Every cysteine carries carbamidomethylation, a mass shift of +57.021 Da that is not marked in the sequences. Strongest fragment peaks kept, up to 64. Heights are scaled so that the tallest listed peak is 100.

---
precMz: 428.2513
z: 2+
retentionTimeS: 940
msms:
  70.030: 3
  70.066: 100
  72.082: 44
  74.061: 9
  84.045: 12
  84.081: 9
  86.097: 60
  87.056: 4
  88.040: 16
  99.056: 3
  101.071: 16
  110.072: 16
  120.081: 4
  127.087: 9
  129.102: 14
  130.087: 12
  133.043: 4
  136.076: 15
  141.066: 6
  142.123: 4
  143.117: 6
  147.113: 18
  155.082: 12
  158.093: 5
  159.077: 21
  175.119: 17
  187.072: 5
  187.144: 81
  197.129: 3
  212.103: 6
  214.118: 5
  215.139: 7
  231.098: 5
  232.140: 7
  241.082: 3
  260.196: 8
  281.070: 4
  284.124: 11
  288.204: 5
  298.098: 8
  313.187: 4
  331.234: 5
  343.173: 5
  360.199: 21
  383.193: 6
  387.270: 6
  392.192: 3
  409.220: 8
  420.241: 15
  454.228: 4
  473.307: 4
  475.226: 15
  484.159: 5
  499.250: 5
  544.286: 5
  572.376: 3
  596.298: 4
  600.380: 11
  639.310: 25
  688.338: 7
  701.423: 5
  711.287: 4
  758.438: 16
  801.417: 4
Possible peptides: {"PGEVAAAIK": 0.99}
Elemental formula: C38H66N10O12
Theoretical neutral mass: 854.4862 Da
Share of listed intensity explained: 50%
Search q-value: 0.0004
Observed mass: 854.488 Da
Matched peaks: 147.113: y1; 260.196: y2; 331.234: y3; 473.307: y5; 572.376: y6; 701.423: y7; 758.438: y8; 155.082: b2; 284.124: b3; 383.193: b4; 454.228: b5; 596.298: b7; 129.102: y1-H2O; 130.087: y1-NH3; 127.087: a2; 159.077: int GE-CO; 187.072: int GE; 214.118: int AAA; 313.187: int VAAA; 70.066: imm(P); 72.082: imm(V); 84.045: imm(E-H2O); 84.081: imm(K-NH3); 86.097: imm(L/I)

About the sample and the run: Cleavage enzyme: trypsin. Fragmentation: HCD.